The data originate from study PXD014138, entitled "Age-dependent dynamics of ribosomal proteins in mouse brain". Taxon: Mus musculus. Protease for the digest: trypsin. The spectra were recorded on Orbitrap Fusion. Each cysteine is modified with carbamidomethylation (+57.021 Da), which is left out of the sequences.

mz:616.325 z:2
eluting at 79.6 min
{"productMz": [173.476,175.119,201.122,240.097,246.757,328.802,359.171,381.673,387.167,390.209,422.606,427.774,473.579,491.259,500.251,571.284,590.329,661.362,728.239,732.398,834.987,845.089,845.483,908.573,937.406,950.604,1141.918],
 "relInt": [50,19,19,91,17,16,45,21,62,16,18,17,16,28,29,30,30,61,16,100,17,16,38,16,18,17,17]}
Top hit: (+27.99)-NPFLAAVTTNR
How sure: high
PTMs: formylation on the N-terminus
Chemical formula: C54H86N16O17
Calculated mass: 1230.6357 Da
Explained intensity: 68%
Backbone bonds with an ion: 8 of 10
Source protein: NADPH--cytochrome P450 reductase (Por, P37040)
Position in protein: 280-290
Protein's organism: Mus musculus
Residues whose order the peaks leave open: N1-P2, T9-N10
Ions assigned:
- 732.398: y7
- 240.097: b2
- 387.167: b3
- 661.362: y6
- 359.171: a3
- 845.483: y8
- 571.284: b5
- 590.329: y5
- 500.251: b4
- 491.259: y4
- 201.122: int VT
- 175.119: y1
- 390.209: y3